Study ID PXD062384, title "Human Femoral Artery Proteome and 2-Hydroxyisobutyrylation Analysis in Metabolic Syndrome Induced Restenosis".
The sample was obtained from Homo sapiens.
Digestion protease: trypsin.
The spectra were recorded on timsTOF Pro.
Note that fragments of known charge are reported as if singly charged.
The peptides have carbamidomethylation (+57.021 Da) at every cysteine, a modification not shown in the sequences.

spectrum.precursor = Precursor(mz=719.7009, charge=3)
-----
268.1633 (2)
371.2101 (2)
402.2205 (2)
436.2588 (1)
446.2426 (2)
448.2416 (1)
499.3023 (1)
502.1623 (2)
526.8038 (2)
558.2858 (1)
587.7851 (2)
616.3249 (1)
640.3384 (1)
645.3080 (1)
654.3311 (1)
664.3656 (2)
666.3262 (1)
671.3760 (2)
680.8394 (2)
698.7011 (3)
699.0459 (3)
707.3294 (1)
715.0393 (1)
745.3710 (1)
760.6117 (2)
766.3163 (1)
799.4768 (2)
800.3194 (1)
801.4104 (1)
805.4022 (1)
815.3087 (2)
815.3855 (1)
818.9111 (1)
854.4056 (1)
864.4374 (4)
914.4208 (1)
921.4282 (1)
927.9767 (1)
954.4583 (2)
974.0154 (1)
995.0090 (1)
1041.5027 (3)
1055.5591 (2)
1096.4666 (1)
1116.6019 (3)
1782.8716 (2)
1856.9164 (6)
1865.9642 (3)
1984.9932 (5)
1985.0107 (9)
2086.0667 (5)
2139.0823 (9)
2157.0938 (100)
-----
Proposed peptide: ATKEQLKAVM[Oxidation]DDFAAFVEK
Probability: 0.99
Chemical formula: C96H153N23O31S
Calculated mass: 2156.0824 Da
Precursor error: -0.7 ppm
Source protein: Albumin (ALB, P02768)
Neutral mass: 2156.081 Da
Residues the ladder does not order: A8-M10, D12-F13, A14-F16, V17-K19
Annotation:
2157.0938: prec
1985.0107: y17
1856.9164: y16
2086.0667: y18
864.4374: y15++
1041.5027: y9
1116.6019: b10
664.3656: y6
671.3760: b6
1782.8716: b16
799.4768: b7
558.2858: b5
616.3249: b11++